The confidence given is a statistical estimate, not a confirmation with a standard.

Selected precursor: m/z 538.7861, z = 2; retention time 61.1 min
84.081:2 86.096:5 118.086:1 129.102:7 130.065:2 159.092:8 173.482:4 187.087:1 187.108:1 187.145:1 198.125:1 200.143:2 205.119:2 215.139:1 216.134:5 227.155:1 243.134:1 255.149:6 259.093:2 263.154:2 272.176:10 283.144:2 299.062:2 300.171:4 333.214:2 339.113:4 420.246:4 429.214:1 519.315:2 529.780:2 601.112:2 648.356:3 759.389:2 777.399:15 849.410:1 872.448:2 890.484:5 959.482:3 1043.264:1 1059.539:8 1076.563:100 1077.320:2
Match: WLEEVSKSV
Confidence in the match: high
Elemental formula: C49H77N11O16
Precursor mass error: +2.5 ppm
Protein match: Protein numb homolog (NUMB, P49757)
Protein's organism: Homo sapiens
Measured neutral mass: 1075.558 Da
Fragment annotation: {"imm(K-NH3)": 84.081, "imm(L/I)": 86.096, "y1": 118.086, "imm(W)": 159.092, "y2-H2O": 187.108, "y2": 205.119, "a2": 272.176, "b2": 300.171, "y3": 333.214, "y4": 420.246, "b3": 429.214, "y5": 519.315, "precursor-H2O^2+": 529.780, "y6": 648.356, "y7-H2O": 759.389, "y7": 777.399, "b7": 872.448, "y8": 890.484, "b8": 959.482, "precursor": 1076.563}

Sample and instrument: The origin of the sample is Homo sapiens. Recorded for this sample: run type: fraction series; strain: SK-N-MC expressing HLA-A*02:01; material: cells; health: Ewing sarcoma; treatment: untreated; extract: HLA class I peptides (bb7.2 immunoprecipitation); fraction: 10. Digestion protocol: none (no protease). These spectra were measured on Orbitrap Fusion.